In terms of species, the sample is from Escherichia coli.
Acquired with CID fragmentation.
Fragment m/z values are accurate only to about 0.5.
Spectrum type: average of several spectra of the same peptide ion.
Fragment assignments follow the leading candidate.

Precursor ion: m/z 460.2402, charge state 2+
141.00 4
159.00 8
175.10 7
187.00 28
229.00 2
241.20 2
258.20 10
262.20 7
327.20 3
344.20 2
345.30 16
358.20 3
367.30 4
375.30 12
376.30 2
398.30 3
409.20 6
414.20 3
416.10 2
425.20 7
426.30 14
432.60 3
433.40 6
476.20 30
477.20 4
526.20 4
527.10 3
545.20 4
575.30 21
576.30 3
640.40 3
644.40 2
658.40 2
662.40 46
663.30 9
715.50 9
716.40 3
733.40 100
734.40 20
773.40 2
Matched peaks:
* 733.40 = y7
* 662.40 = y6
* 476.20 = y4
* 187.00 = b2
* 575.30 = y5
* 734.40 = y7 iso1
* 345.30 = b4
* 426.30 = b5-H2O
* 375.30 = y3
* 258.20 = b3
* 663.30 = y6 iso1
* 715.50 = y7-H2O
* 159.00 = a2
* 262.20 = y2
* 477.20 = y4 iso1
* 367.30 = y7^2+
* 545.20 = b6
* 576.30 = y5 iso1
* 327.20 = b4-H2O
* 640.40 = b7-H2O
* 773.40 = b8
* 376.30 = y3 iso1
* 658.40 = b7
* 644.40 = y6-H2O
Match: GEASVTIDK
Posterior probability: 99%
PTMs: none | Elemental formula: C38H66N10O16 | Theoretical neutral mass: 918.4658 Da | Backbone bonds with an ion: 7 of 8 | Species: Escherichia coli